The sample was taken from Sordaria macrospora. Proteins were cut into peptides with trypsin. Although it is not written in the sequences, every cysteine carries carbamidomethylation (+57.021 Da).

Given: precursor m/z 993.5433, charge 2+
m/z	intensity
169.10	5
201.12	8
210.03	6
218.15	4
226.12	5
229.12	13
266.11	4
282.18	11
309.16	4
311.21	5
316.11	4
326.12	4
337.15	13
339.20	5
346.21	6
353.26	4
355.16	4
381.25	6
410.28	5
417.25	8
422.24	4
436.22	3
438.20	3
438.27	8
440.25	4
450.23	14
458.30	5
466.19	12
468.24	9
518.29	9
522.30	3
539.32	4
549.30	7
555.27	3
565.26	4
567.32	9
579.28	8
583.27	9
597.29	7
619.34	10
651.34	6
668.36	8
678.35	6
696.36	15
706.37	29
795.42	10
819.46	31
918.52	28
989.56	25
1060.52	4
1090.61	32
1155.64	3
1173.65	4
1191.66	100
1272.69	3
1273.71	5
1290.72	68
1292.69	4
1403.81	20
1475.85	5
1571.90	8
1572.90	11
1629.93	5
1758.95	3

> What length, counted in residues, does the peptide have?
The peptide has 20 residues.

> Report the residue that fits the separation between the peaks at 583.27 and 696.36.
A difference of 113.09 is observed; it matches leucine or isoleucine (L/I), residue mass 113.08.

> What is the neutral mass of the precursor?
By the relation M = (m/z − 1.00728) × 2, M is 1985.072 Da.

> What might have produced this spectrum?
VEEGPALVTTAVLSTTAQAK
Confidence in the match: very high, 99%

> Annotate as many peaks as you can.
218.15 y2; 346.21 y3; 417.25 y4; 518.29 y5; 619.34 y6; 706.37 y7; 819.46 y8; 918.52 y9; 989.56 y10; 1090.61 y11; 1191.66 y12; 1290.72 y13; 1403.81 y14; 1571.90 y16; 229.12 b2; 583.27 b6; 696.36 b7; 795.42 b8; 1173.65 y12-H2O; 1273.71 y13-NH3; 565.26 b6-H2O; 678.35 b7-H2O; 201.12 a2; 555.27 a6; 668.36 a7; 169.10 internal-PA; 226.12 internal-GPA; 282.18 internal-PAL; 316.11 internal-EEG; 339.20 internal-GPAL; 355.16 internal-EGPA; 381.25 internal-PALV; 1572.90 y16 isotope

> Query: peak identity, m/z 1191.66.
m/z 1191.66 corresponds to y12, i.e. the last 12 residues (TTAVLSTTAQAK), charge 1+.

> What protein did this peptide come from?
26S proteasome regulatory subunit RPN2 (SMACR_08623, A0A8S8ZDR2), residues 899 to 918.

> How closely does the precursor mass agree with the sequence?
We calculate m/z 993.5413, so the error is +2.0 ppm.

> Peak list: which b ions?
b2, b6, b7 and b8.